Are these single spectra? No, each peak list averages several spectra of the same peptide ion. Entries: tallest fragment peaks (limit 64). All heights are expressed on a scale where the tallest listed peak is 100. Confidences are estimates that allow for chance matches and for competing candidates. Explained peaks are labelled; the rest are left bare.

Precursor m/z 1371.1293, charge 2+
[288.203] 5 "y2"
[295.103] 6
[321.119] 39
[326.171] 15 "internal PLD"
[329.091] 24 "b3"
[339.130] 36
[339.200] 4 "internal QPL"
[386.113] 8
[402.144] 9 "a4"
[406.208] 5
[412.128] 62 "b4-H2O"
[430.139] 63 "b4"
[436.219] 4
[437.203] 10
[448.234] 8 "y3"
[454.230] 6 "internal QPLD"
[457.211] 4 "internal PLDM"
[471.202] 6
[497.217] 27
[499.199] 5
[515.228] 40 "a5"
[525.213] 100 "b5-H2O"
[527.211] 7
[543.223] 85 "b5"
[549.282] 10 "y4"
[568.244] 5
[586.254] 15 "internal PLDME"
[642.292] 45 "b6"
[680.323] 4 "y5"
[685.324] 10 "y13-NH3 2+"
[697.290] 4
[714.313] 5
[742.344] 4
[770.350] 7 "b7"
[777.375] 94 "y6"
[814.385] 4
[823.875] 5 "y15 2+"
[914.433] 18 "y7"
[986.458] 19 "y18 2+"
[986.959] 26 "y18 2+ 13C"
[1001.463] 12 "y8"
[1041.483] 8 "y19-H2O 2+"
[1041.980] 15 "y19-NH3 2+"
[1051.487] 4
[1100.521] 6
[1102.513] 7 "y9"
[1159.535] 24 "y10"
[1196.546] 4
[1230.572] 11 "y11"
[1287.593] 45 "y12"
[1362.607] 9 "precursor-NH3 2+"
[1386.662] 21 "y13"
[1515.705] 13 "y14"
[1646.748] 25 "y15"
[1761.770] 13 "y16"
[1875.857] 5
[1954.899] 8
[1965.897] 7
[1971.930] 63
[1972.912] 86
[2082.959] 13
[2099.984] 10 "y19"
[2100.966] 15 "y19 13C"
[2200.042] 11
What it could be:
1. Q[Gln->pyro-Glu]GC[Carbamidomethyl]TIVQPLDMEVGAGTSHPMTC[Carbamidomethyl]LR (confidence 99%)
Modifications: cyclisation to pyroglutamate on Q1, carbamidomethylation on C3 and carbamidomethylation on C23 | Formula: C113H185N33O38S4 | Source protein: Glycine--tRNA ligase alpha subunit (glyQ, P00960) | Protein positions: 23-47 | Organism: Escherichia coli

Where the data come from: The sample was prepared from Escherichia coli. MS2 fragmentation method: HCD.